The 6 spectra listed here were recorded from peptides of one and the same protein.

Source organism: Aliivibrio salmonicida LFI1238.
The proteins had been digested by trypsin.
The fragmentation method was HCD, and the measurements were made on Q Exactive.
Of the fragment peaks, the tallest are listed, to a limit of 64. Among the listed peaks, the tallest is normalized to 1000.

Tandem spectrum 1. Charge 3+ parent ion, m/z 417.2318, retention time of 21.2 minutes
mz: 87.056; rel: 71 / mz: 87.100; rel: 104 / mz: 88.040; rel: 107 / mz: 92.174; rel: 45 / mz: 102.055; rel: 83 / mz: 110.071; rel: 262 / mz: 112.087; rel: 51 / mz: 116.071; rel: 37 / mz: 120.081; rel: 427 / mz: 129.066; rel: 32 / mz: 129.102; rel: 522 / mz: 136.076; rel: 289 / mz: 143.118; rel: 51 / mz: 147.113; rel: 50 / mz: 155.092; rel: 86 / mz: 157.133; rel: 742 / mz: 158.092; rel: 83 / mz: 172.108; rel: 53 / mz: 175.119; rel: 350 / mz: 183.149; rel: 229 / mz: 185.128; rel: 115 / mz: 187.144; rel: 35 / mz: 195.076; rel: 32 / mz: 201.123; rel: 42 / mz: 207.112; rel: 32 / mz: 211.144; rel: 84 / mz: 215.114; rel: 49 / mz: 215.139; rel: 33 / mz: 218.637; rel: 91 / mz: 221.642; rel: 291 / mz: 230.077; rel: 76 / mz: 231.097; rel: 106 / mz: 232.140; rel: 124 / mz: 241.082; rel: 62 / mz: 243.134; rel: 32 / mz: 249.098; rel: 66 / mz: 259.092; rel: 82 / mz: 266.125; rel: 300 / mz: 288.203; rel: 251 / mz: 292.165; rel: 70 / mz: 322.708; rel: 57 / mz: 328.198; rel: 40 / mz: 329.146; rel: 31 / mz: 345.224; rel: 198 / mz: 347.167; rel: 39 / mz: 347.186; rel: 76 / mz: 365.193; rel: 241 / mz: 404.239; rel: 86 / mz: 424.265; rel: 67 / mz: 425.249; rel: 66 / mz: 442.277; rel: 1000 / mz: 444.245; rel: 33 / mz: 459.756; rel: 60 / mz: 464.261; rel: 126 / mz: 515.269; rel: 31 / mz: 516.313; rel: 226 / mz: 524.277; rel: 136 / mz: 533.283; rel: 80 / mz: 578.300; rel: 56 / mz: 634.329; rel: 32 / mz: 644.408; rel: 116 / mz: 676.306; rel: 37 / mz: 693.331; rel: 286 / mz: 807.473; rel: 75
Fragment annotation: y1 = 175.119, y2 = 288.203, y4 = 516.313, y5 = 644.408, y5++ = 322.708, y6 = 807.473, y6++ = 404.239, y8++ = 533.283, b2 = 185.128, y1-NH3 = 158.092, y7-H2O++ = 459.756, y8-H2O++ = 524.277, a2 = 157.133, imm. E = 102.055, imm. R-NH3 = 112.087, imm. Y = 136.076
Ranked matches: {"AIEEYKVELR": "near certain, 99%"}
Another precursor seems to contribute: HQVVNDLPLGR (3+), giving y2 = 232.140, b2 = 266.125, y3 = 345.224, b3 = 365.193, y4 = 442.277, b4 = 464.261, b5 = 578.300, b6 = 693.331

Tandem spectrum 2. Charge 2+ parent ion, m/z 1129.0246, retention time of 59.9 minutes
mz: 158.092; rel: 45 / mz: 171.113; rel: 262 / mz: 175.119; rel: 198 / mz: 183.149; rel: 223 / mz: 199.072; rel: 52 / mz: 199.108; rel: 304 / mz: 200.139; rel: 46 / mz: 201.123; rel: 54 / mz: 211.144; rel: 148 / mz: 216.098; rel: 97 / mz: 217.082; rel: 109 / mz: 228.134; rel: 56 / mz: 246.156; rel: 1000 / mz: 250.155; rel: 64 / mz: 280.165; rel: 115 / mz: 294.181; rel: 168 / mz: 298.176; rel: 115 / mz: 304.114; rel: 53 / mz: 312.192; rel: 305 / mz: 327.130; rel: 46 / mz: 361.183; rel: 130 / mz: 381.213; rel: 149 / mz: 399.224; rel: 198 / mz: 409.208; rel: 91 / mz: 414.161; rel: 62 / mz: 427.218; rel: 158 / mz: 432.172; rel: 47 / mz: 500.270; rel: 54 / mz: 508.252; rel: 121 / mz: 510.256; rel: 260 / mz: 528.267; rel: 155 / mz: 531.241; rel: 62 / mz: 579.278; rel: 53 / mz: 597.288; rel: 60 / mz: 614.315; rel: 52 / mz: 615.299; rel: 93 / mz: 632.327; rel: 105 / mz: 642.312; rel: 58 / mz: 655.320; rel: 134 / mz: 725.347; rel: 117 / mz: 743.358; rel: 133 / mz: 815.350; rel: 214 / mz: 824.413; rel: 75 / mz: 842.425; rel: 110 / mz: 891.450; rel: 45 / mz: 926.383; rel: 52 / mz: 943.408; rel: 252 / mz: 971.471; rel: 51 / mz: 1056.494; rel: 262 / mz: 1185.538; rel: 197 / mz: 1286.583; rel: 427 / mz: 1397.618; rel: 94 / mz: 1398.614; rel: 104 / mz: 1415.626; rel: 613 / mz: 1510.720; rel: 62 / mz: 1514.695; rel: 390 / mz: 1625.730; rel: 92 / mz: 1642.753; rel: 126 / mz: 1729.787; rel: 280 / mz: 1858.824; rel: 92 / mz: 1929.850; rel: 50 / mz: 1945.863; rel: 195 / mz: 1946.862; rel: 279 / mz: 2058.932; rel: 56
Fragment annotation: y1 = 175.119, y2 = 246.156, y3 = 361.183, y4 = 508.252, y5 = 655.320, y6 = 815.350, y7 = 943.408, y8 = 1056.494, y9 = 1185.538, y10 = 1286.583, y11 = 1415.626, y12 = 1514.695, y13 = 1642.753, y14 = 1729.787, y15 = 1858.824, y16 = 1945.863, y17 = 2058.932, b2 = 199.108, b3 = 312.192, b4 = 399.224, b5 = 528.267, b6 = 615.299, b7 = 743.358, b8 = 842.425, b9 = 971.471, y1-NH3 = 158.092, y7-NH3 = 926.383, y11-H2O = 1397.618, y13-NH3 = 1625.730, b3-H2O = 294.181, b4-H2O = 381.213, b5-H2O = 510.256, b6-H2O = 597.288, b7-H2O = 725.347, b8-H2O = 824.413, a2 = 171.113, a5 = 500.270, int(PI-CO) = 183.149, int(SE-H2O) = 199.072, int(QV-CO) = 200.139, int(IS) = 201.123, int(PI) = 211.144, int(SQ) = 216.098, int(SE) = 217.082, int(QV) = 228.134, int(PIS-H2O) = 280.165, int(PIS) = 298.176, int(SES) = 304.114, int(PISE) = 427.218, int(SESQ) = 432.172, int(PISESQ) = 642.312, y11-H2O iso1 = 1398.614, y16 iso1 = 1946.862
Ranked matches: {"TPISESQVETEIQC[Carbamidomethyl]FFDAR": "near certain, 99%"}

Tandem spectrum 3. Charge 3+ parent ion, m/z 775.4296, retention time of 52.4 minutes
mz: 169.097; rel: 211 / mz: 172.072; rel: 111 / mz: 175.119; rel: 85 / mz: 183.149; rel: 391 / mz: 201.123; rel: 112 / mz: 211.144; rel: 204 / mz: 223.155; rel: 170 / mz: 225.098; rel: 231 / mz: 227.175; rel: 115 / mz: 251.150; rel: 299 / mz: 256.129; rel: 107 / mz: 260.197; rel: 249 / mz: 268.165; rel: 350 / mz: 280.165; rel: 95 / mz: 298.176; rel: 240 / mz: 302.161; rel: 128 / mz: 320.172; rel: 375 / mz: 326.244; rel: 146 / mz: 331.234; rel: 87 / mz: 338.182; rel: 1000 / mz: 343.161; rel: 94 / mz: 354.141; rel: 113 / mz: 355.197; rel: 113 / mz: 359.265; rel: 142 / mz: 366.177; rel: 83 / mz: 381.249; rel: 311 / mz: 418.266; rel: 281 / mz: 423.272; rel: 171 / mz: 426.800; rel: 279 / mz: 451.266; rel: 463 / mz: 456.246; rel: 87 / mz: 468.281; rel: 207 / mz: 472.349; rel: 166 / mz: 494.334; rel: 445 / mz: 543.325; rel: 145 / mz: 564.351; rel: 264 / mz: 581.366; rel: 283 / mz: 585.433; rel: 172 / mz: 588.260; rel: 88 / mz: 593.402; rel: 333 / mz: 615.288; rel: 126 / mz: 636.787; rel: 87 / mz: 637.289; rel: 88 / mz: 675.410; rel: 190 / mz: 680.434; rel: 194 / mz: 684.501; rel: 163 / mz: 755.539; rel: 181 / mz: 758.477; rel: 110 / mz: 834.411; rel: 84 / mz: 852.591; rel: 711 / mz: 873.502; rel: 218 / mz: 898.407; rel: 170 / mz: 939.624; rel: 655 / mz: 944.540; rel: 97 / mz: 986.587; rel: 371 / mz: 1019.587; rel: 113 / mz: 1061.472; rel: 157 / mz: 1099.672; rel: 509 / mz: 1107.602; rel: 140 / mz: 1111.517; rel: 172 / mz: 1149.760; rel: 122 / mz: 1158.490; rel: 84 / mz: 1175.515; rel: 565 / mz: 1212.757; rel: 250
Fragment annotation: y2 = 260.197, y3 = 359.265, y4 = 472.349, y5 = 585.433, y6 = 684.501, y7 = 755.539, y8 = 852.591, y8++ = 426.800, y9 = 939.624, y11 = 1149.760, b2 = 172.072, b8 = 898.407, b9 = 1061.472, b10 = 1175.515, b10++ = 588.260, b11++ = 636.787, b8-CH4SO = 834.411, b10-CH4SO = 1111.517, b10-NH3 = 1158.490, int(SPA) = 256.129, int(PAV) = 268.165, int(PLS-H2O) = 280.165, int(PLS) = 298.176, int(ISH-H2O) = 320.172, int(VLL) = 326.244, int(ISH) = 338.182, int(SPAV) = 355.197, int(PAVL) = 381.249, int(ISHL) = 451.266, int(PAVLL) = 494.334, int(PAVLLV) = 593.402, b11++ iso1 = 637.289
Ranked matches: {"GNEM[Oxidation]ISHLYNPLSPAVLLVIK": "near certain, 99%"}

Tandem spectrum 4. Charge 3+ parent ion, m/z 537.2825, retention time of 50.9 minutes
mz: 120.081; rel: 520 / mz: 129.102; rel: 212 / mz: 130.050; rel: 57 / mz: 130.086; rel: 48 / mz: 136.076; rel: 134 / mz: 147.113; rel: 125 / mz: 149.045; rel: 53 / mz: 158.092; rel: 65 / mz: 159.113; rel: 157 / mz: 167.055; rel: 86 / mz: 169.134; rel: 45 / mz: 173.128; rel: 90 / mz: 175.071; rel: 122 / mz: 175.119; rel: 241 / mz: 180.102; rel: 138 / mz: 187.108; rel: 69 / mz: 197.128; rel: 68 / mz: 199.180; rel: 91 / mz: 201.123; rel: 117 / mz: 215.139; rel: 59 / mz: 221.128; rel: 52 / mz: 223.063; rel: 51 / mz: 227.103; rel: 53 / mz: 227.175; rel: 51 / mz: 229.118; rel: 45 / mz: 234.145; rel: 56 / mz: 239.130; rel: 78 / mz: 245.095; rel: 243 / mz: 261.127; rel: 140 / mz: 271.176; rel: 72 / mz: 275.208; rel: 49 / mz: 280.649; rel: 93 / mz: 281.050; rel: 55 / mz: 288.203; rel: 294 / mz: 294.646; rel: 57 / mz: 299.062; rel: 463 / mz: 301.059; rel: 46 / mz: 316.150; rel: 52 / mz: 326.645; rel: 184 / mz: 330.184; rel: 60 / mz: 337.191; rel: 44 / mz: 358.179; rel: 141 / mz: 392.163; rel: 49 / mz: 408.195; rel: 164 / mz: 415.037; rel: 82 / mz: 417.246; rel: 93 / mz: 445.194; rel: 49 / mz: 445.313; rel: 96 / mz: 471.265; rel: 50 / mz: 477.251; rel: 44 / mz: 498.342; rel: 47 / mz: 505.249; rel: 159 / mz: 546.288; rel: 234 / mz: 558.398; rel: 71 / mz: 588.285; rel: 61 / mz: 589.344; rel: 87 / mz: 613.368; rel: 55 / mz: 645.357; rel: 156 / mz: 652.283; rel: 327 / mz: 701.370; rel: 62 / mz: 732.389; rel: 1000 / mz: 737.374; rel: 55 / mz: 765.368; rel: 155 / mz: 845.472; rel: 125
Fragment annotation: y1 = 175.119, y2 = 288.203, y3 = 417.246, y4 = 546.288, y5 = 645.357, y6 = 732.389, y7 = 845.472, b2 = 261.127, b3 = 408.195, b4 = 505.249, b5 = 652.283, b6 = 765.368, y1-NH3 = 158.092, y2-NH3 = 271.176, y8-NH3++ = 471.265, b2-CH4SO = 197.128, b5-CH4SO = 588.285, b6-CH4SO = 701.370, a4 = 477.251, a6 = 737.374, int(SV-CO) = 159.113, int(IS-CO) = 173.128, int(SV) = 187.108, int(II-CO) = 199.180, int(IS) = 201.123, int(II) = 227.175, int(VE) = 229.118, int(PM[Oxidation]) = 245.095, int(SVE) = 316.150, int(PM[Oxidation]I) = 358.179, int(M[Oxidation]FP) = 392.163, int(SVEE) = 445.194, imm. F = 120.081
Ranked matches: {"IM[Oxidation]FPM[Oxidation]IISVEEIR": "near certain, 99%"}

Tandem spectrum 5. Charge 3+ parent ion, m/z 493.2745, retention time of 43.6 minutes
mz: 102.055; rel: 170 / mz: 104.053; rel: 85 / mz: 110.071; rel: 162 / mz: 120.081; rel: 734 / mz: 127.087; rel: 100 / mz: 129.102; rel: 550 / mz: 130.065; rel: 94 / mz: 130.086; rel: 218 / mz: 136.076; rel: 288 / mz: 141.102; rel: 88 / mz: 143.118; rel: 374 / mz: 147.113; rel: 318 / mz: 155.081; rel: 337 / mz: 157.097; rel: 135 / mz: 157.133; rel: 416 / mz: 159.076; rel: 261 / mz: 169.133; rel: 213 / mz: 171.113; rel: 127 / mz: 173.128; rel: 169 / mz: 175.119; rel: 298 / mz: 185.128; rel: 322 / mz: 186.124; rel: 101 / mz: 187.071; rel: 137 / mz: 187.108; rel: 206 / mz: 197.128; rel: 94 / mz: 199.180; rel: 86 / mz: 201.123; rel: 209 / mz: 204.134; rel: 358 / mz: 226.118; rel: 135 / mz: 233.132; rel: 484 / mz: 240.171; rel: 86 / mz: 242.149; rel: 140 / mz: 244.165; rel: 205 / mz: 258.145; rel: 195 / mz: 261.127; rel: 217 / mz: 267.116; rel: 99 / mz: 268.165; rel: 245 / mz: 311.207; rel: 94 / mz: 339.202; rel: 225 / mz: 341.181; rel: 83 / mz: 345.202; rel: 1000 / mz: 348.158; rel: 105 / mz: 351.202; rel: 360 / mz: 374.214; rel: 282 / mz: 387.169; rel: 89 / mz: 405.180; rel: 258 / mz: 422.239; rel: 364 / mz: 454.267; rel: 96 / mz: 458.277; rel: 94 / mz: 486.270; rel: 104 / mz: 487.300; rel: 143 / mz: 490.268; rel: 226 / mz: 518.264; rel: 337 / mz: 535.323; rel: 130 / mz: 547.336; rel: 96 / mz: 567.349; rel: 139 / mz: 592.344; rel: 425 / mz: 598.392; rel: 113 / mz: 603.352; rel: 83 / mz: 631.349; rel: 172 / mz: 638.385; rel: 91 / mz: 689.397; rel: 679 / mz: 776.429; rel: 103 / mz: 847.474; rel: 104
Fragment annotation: y1 = 147.113, y2 = 204.134, y3 = 351.202, y4 = 422.239, y5 = 535.323, y5++ = 268.165, y6 = 592.344, y7 = 689.397, y7++ = 345.202, y8 = 776.429, y9 = 847.474, b2 = 261.127, b3 = 348.158, b4 = 405.180, b5 = 518.264, b6 = 631.349, y1-H2O = 129.102, y1-NH3 = 130.086, y2-H2O = 186.124, y2-NH3 = 187.108, b2-CH4SO = 197.128, b4-CH4SO = 341.181, b4-H2O = 387.169, b5-CH4SO = 454.267, b6-CH4SO = 567.349, b7-CH4SO = 638.385, a2 = 233.132, a5 = 490.268, a6 = 603.352, int(PG-CO) = 127.087, int(GI-CO) = 143.118, int(PG) = 155.081, int(LA-CO) = 157.133, int(AS) = 159.076, int(GI) = 171.113, int(IS-CO) = 173.128, int(LA) = 185.128, int(IS) = 201.123, int(GIA) = 242.149, int(ISG) = 258.145, int(PGIA) = 339.202, int(PGIAF) = 486.270, imm. M = 104.053, imm. F = 120.081
Ranked matches: {"M[Oxidation]ISGILASPGIAFGK": "near certain, 99%"}

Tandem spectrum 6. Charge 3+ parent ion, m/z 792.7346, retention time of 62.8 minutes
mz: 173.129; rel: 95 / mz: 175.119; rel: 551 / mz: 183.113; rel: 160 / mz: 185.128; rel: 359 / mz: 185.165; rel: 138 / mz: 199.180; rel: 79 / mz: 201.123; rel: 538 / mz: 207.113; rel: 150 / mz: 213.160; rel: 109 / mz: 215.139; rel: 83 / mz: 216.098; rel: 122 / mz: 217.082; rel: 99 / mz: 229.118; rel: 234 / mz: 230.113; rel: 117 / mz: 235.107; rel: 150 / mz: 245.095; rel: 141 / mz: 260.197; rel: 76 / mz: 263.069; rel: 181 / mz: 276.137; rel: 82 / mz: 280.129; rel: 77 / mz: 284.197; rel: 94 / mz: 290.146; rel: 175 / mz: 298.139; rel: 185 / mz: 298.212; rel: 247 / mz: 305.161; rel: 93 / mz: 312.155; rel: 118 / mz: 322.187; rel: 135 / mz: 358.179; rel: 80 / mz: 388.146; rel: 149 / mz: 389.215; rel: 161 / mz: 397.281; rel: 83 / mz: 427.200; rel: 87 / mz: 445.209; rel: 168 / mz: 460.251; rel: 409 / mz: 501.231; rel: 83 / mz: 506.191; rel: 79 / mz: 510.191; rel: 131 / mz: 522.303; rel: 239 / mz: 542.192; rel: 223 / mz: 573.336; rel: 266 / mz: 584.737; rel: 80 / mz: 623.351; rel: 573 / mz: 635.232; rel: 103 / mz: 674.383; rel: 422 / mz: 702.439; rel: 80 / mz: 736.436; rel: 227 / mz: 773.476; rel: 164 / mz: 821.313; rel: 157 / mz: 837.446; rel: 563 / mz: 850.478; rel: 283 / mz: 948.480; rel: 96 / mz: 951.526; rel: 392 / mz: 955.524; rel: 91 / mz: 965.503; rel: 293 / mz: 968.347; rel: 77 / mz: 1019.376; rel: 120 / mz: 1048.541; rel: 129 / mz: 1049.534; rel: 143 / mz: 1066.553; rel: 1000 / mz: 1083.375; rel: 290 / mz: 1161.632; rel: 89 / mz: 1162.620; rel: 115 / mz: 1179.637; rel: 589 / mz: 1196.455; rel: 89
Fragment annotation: y1 = 175.119, y2 = 290.146, y3 = 389.215, y4 = 460.251, y5 = 573.336, y6 = 674.383, y7 = 837.446, y8 = 965.503, y9 = 1066.553, y10 = 1179.637, b2 = 229.118, y8-NH3 = 948.480, y9-H2O = 1048.541, y9-NH3 = 1049.534, y10-H2O = 1161.632, y10-NH3 = 1162.620, b3-H2O = 298.139, b4-H2O = 445.209, a2 = 201.123, int(LA) = 185.128, int(SF-CO) = 207.113, int(LT) = 215.139, int(TN) = 216.098, int(TQ) = 230.113, int(SF) = 235.107, int(LAV) = 284.197, int(GTND) = 388.146
Ranked matches: {"EVSFFSIGTNDLTQYTLAVDR": "very likely, 90%"}
Another precursor seems to contribute: M[Oxidation]KDDEWM[Oxidation]DILDTNLTSIFR (3+), giving b2 = 276.137, y2 = 322.187, b4 = 506.191, y4 = 522.303, y5 = 623.351, b5 = 635.232, y6 = 736.436, b6 = 821.313, y7 = 850.478, y8 = 951.526, b7 = 968.347, b8 = 1083.375, b9 = 1196.455

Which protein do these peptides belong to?
Phosphoenolpyruvate-protein phosphotransferase (ptsI, B6EJR1).

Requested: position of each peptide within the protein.
MISGILASPGIAFGK (1-15), TPISESQVETEIQCFFDAR (29-47), IMFPMIISVEEIR (388-400), AIEEYKVELR (405-414), EVSFFSIGTNDLTQYTLAVDR (445-465), GNEMISHLYNPLSPAVLLVIK (466-486).

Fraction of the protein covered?
17% of the sequence (99 out of 574 residues).